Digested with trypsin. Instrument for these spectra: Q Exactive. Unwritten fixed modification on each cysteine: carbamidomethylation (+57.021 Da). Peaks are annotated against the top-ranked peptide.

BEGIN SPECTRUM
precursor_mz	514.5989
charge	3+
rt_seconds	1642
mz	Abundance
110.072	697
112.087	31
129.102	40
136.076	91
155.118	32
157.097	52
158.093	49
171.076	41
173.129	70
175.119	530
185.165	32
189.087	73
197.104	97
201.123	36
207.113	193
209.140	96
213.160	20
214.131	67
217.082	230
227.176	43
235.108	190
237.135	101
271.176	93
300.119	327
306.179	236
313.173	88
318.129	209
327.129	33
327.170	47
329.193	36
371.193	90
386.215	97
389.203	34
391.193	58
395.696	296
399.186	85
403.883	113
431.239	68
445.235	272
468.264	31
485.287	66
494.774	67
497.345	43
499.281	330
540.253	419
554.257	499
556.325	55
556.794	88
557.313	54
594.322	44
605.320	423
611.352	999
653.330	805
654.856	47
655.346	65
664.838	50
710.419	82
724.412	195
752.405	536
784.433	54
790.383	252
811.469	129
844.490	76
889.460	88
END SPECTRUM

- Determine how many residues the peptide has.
  A total of 13 residues.

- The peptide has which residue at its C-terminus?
  Arginine, written R.

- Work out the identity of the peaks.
  175.12 y1 +R, 391.19 y3 +TD, 554.26 y4 +Y, 790.38 y6 +HV, 395.70 y6^2+, 664.84 y11^2+, 214.13 b2 +GR, 540.25 b5 +PND, 653.33 b6 +L, 327.17 b6^2+, 752.41 b7 +V, 889.46 b8 +H, 445.24 b8^2+, 494.77 b9^2+ +V, 158.09 y1-NH3, 197.10 b2-NH3, 724.41 a7, 185.17 internal-LV-CO, 209.14 internal-VH-CO, 213.16 internal-LV, 237.14 internal-VH, 327.13 internal-PND, 110.07 immonium H, 112.09 immonium R-NH3, 136.08 immonium Y

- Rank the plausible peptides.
  GRPNDLVHVYTDR (high)
Likely co-fragmented peptide: TDTVPPIER [z=2] - 217.08 b2, 318.13 b3, 611.35 y5, 710.42 y6, 811.47 y7